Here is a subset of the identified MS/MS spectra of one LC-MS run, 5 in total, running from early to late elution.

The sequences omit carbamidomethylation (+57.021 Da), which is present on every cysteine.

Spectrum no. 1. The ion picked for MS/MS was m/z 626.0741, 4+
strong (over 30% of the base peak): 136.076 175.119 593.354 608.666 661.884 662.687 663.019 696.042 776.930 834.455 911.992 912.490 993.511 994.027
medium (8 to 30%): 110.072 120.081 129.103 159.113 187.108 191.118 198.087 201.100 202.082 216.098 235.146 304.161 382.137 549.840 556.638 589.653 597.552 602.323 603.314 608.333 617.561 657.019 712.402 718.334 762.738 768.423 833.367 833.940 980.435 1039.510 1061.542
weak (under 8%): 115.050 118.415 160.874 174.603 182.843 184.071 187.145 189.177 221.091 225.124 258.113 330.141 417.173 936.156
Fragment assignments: 175.12 -> y1, 549.84 -> y9 2+, 593.35 -> y10 2+, 661.88 -> y11 2+, 712.40 -> y12 2+, 833.94 -> y14 2+, 911.99 -> y16 2+, 608.33 -> y16 3+, 662.69 -> y17 3+, 115.05 -> b2, 202.08 -> b3, 330.14 -> b4, 417.17 -> b5, 184.07 -> b3-H2O, 110.07 -> Imm-H, 136.08 -> Imm-Y, 608.67 -> y16 3+ M+1, 663.02 -> y17 3+ M+1, 912.49 -> y16 2+ M+1
Leading candidate: GGSQSVYGVDQTHSGLPLHHIRR
Match probability: 99%
Next best: none
Bond coverage: 12 of 22
Protein match: CASP8 and FADD-like apoptosis regulator (CFLAR, O15519)

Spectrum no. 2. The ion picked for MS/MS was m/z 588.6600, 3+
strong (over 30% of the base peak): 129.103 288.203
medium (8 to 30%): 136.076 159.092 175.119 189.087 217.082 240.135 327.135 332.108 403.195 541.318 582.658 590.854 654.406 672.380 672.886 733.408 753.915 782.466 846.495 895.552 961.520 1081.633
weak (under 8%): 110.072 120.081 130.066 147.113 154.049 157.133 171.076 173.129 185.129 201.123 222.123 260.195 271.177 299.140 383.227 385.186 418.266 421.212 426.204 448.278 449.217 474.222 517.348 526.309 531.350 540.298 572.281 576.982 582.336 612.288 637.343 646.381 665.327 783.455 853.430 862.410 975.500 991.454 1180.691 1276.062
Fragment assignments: 147.11 -> y1, 517.35 -> y4, 654.41 -> y5, 782.47 -> y6, 895.55 -> y7, 448.28 -> y7 2+, 1081.63 -> y8, 541.32 -> y8 2+, 1180.69 -> y9, 590.85 -> y9 2+, 672.38 -> y10 2+, 753.92 -> y11 2+, 421.21 -> b3, 129.10 -> y1-H2O, 383.23 -> y6-NH3 2+, 582.34 -> y9-NH3 2+, 240.14 -> b2-H2O, 403.20 -> b3-H2O, 665.33 -> b5-H2O, 426.20 -> b6-H2O 2+, 582.66 -> p-H2O 3+, 449.22 -> internal-YVW, 110.07 -> Imm-H, 136.08 -> Imm-Y, 159.09 -> Imm-W, 672.89 -> y10 2+ M+1
Leading candidate: EKYYVWLQHTLRK
Match probability: 99%
Next best: none
Bond coverage: 9 of 12
Protein match: CASP8 and FADD-like apoptosis regulator (CFLAR, O15519)

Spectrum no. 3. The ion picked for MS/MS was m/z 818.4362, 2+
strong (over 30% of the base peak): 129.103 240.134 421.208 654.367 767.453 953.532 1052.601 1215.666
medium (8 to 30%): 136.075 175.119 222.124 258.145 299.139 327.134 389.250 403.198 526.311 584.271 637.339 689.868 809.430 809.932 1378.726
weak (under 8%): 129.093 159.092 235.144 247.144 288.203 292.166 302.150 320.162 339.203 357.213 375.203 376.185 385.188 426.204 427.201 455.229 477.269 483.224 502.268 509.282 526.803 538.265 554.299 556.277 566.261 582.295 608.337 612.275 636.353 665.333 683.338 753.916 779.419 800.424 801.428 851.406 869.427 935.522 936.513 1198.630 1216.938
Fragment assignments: 175.12 -> y1, 288.20 -> y2, 389.25 -> y3, 526.31 -> y4, 654.37 -> y5, 767.45 -> y6, 953.53 -> y7, 477.27 -> y7 2+, 1052.60 -> y8, 526.80 -> y8 2+, 1215.67 -> y9, 608.34 -> y9 2+, 1378.73 -> y10, 689.87 -> y10 2+, 753.92 -> y11 2+, 258.15 -> b2, 421.21 -> b3, 584.27 -> b4, 683.34 -> b5, 869.43 -> b6, 509.28 -> y4-NH3, 636.35 -> y5-H2O, 637.34 -> y5-NH3, 935.52 -> y7-H2O, 936.51 -> y7-NH3, 1198.63 -> y9-NH3, 240.13 -> b2-H2O, 403.20 -> b3-H2O, 566.26 -> b4-H2O, 665.33 -> b5-H2O, 851.41 -> b6-H2O, 426.20 -> b6-H2O 2+, 556.28 -> a4, 809.43 -> p-H2O 2+, 292.17 -> internal-KY, 299.14 -> internal-YY-CO, 327.13 -> internal-YY, 455.23 -> internal-KYY, 554.30 -> internal-KYYV, 136.08 -> Imm-Y, 159.09 -> Imm-W, 809.93 -> p-H2O 2+ M+1
Leading candidate: EKYYVWLQHTLR
Match probability: 99%
Next best: none
Bond coverage: 11 of 11
Protein match: CASP8 and FADD-like apoptosis regulator (CFLAR, O15519)

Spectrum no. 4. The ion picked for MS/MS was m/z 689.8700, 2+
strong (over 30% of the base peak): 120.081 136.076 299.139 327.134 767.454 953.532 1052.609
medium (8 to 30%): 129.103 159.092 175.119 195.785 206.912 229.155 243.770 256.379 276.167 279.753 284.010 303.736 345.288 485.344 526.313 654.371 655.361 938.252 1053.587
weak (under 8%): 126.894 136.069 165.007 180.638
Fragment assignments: 175.12 -> y1, 526.31 -> y4, 654.37 -> y5, 767.45 -> y6, 953.53 -> y7, 1052.61 -> y8, 327.13 -> b2, 299.14 -> a2, 136.08 -> Imm-Y, 159.09 -> Imm-W
Leading candidate: YYVWLQHTLR
Match probability: 99%
Next best: none
Bond coverage: 6 of 9
Protein match: CASP8 and FADD-like apoptosis regulator (CFLAR, O15519)

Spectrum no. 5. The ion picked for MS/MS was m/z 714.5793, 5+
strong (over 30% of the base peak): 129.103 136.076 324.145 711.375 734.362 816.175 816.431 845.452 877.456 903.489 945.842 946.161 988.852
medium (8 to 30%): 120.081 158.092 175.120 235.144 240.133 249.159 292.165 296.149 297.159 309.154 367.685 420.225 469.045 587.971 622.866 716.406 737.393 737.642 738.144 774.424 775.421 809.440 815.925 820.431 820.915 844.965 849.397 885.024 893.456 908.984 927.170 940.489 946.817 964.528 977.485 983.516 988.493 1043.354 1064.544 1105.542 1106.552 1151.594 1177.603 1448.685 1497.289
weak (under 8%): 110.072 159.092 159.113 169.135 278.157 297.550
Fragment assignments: 175.12 -> y1, 734.36 -> y6, 367.69 -> y6 2+, 849.40 -> y7, 977.49 -> y8, 1177.60 -> y10, 809.44 -> y14 2+, 844.97 -> y15 2+, 908.98 -> y16 2+, 292.17 -> b2, 420.23 -> b3, 820.43 -> b15 2+, 945.84 -> b26 3+, 158.09 -> y1-NH3, 120.08 -> Imm-F, 136.08 -> Imm-Y
Leading candidate: YKQSVQGAGTSYRNVLQAAIQKSLKDPSNNFR
Match probability: 90%
Next best: none
Bond coverage: 11 of 31
Protein match: CASP8 and FADD-like apoptosis regulator (CFLAR, O15519)

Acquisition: This sample is of Homo sapiens origin. The protein sample was treated with trypsin for digestion. The data were collected using HCD fragmentation.